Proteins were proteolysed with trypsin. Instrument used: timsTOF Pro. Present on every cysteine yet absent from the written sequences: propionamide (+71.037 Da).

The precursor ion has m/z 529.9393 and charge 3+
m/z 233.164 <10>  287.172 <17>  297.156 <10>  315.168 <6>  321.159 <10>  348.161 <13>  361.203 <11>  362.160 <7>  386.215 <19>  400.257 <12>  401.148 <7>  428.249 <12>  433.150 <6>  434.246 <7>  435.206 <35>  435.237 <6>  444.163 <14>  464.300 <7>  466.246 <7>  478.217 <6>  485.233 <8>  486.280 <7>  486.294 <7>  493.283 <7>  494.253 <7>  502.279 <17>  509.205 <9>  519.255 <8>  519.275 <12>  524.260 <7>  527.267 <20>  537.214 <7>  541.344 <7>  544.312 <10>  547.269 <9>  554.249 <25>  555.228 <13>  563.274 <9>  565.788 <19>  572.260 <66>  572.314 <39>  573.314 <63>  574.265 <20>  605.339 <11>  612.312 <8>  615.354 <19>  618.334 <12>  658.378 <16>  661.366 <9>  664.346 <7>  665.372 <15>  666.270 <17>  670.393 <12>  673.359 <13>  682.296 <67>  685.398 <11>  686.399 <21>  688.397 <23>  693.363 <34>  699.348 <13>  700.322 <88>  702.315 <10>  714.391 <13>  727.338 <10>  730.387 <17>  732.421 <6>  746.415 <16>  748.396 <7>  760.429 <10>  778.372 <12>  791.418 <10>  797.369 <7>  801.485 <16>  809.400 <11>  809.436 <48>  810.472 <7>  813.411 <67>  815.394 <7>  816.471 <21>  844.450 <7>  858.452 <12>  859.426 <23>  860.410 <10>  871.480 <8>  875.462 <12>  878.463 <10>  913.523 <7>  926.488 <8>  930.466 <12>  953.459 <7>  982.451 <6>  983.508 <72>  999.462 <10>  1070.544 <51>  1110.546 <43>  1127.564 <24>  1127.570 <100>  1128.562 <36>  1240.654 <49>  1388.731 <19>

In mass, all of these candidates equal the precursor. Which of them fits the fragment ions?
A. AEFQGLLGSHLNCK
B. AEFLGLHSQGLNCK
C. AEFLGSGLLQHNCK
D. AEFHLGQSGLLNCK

C, that is, AEFLGSGLLQHNCK. Counting the matched b and y ions gives 4 for A, 7 for B, 11 for C and 5 for D.

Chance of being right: 0.99
Peak identities: 700.322 [y5], 983.508 [y8], 813.411 [y6], 572.260 [y4], 1070.544 [y9], 1240.654 [y11], 1110.546 [y10-NH3], 435.206 [y3], 554.249 [y4-H2O], 1127.564 [y10], 527.267 [y9-NH3(2+)], 348.161 [b3], 555.228 [y4-NH3], 321.159 [y2], 612.312 [y11-NH3(2+)], 926.488 [y7], 524.260 [p-NH3(3+)], 315.168 [LGSG internal]